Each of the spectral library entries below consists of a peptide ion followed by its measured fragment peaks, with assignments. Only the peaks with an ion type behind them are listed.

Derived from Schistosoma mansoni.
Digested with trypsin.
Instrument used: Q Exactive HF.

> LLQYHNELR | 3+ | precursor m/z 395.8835
	84.045(680) = imm. E-H2O
	86.097(10000) = imm. L/I
	87.056(199) = imm. N
	110.071(1691) = imm. H
	136.076(684) = imm. Y
	158.093(228) = y1-NH3+
	175.119(1532) = y1+
	199.180(1081) = a2+
	242.150(213) = internal LQ
	288.202(1292) = y2+
	301.130(339) = internal YH
	417.245(334) = y3+
	471.232(219) = y7-H2O++
	531.288(1754) = y4+
	668.348(1718) = y5+
	831.411(2050) = y6+
Assignment confidence: 0.99

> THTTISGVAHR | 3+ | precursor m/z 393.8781
	86.097(10000) = imm. L/I
	110.071(9150) = imm. H
	112.087(511) = imm. R-NH3
	175.119(4106) = y1+
	239.113(3760) = b2+
	295.151(577) = y2-NH3+
	312.177(1614) = y2+
	383.215(6377) = y3+
	423.200(1909) = b4-H2O+
	441.209(1316) = b4+
	539.306(1656) = y5+
	626.336(4358) = y6+
	680.336(1064) = b7-H2O+
Assignment confidence: 0.99